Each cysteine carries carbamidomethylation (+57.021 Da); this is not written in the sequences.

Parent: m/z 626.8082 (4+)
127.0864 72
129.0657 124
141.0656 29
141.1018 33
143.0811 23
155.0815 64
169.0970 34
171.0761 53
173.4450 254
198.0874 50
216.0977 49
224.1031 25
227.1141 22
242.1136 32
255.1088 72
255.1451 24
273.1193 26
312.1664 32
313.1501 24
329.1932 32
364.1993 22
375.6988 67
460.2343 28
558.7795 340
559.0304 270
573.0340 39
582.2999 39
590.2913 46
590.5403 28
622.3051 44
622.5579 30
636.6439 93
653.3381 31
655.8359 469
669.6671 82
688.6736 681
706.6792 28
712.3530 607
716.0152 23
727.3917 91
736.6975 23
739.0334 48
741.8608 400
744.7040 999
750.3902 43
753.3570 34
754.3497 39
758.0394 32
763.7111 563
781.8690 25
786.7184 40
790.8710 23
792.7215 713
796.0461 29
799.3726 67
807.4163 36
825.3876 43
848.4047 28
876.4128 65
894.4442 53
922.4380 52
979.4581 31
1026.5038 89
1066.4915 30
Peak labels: 127.0864 -> int(GP-CO); 129.0657 -> b2+; 141.1018 -> int(PA-CO); 143.0811 -> int(P[Oxidation]G-CO); 155.0815 -> int(GP); 169.0970 -> int(PA); 171.0761 -> int(P[Oxidation]G); 198.0874 -> b3-H2O+; 216.0977 -> b3+; 224.1031 -> int(SGP-H2O); 242.1136 -> int(SGP); 255.1088 -> b4-H2O+; 255.1451 -> y2-NH3+; 273.1193 -> b4+; 312.1664 -> y3-NH3+; 313.1501 -> int(ASGP); 329.1932 -> y3+; 364.1993 -> y7++; 460.2343 -> y4+; 573.0340 -> y24++++; 622.3051 -> p-H2O++++; 622.5579 -> p-H2O++++ M+1; 636.6439 -> y19+++; 655.8359 -> y13++; 669.6671 -> y20+++; 688.6736 -> y21+++; 712.3530 -> y22+++; 727.3917 -> y7+; 741.8608 -> y15++; 744.7040 -> y23+++; 763.7111 -> y24+++; 792.7215 -> y25+++; 799.3726 -> y16++; 876.4128 -> y18++; 1026.5038 -> y10+
Match: GASGPAGVRGPN[Deamidated]GDAGRP[Oxidation]GEPGLMGPR
Confidence in the match: confident, 99%
Elemental formula: C102H166N36O36S
Calculated mass: 2503.1986 Da
Precursor mass error: +2.0 ppm
Protein match: Collagen alpha-2(I) chain (COL1A2, P08123)
Protein's organism: Homo sapiens

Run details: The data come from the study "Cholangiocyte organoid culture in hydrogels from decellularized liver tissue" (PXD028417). Sample: Homo sapiens. Sample conditions: run type: medium control; material: liver extracellular matrix hydrogel without cells; medium: human liver extracellular matrix hydrogel. Protein cleavage by trypsin. Acquisition: HCD on Orbitrap Fusion.